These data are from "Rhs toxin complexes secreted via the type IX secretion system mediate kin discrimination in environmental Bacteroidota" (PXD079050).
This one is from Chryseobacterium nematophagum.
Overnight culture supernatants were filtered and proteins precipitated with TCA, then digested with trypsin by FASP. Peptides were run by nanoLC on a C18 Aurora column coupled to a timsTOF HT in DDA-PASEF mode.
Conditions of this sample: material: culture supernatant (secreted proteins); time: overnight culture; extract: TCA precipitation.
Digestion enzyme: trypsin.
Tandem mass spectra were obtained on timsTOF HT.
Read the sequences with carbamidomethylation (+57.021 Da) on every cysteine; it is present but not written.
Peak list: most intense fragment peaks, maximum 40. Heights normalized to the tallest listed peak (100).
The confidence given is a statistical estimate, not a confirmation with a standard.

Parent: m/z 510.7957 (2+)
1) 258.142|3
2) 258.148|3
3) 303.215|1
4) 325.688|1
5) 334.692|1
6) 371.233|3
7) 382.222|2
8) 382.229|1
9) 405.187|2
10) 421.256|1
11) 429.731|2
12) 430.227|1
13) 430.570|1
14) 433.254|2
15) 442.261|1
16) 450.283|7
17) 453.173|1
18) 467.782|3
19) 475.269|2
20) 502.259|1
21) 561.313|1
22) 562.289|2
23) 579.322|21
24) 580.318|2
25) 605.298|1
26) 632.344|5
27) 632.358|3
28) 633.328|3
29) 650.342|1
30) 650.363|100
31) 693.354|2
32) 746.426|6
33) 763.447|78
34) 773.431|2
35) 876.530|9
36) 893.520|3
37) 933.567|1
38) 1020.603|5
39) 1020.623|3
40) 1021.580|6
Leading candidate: SGIIAEFKR [0.99]
Mods: none; Explained intensity: 82%; Cleavages seen: 7 of 8; Measured neutral mass: 1019.577 Da
Peak assignments:
b3 258.142
y2 303.215
y5++ 325.688
b4 371.233
y6++ 382.229
y3-NH3 433.254
b5 442.261
y3 450.283
y4-H2O 561.313
y4-NH3 562.289
y4 579.322
y5-H2O 632.358
y5-NH3 633.328
y5 650.363
y6-NH3 746.426
y6 763.447
y7 876.530
y8 933.567